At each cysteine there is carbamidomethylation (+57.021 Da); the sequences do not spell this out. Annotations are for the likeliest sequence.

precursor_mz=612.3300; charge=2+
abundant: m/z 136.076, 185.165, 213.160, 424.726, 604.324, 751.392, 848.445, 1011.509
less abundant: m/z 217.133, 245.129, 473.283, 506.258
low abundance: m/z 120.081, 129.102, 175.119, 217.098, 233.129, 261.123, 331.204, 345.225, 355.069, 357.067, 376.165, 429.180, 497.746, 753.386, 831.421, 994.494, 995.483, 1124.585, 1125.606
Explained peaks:
175.119 y(1) +R
345.225 y(3) +GL
604.324 y(5) +MQ
848.445 y(7) +PF
424.726 y(7)++
1011.509 y(8) +Y
506.258 y(8)++
1124.585 y(9) +I
213.160 b(2) +VI
751.392 b(6)
831.421 y(7)-NH3
497.746 y(8)-NH3++
185.165 a(2)
217.133 int. PF-CO
233.129 int. YP-CO
245.129 int. PF
261.123 int. YP
120.081 immonium F
136.076 immonium Y
Proposed sequence: VIYPFMQGLR 90%
Modified residues: none; Chemical formula: C58H90N14O13S; Calculated monoisotopic mass: 1222.6533 Da; Precursor mass error: -6.4 ppm; Explained intensity: 94%; Taxon: Homo sapiens; Precursor neutral mass: 1222.645 Da

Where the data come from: The sample derives from Homo sapiens. Fragmentation was done with HCD.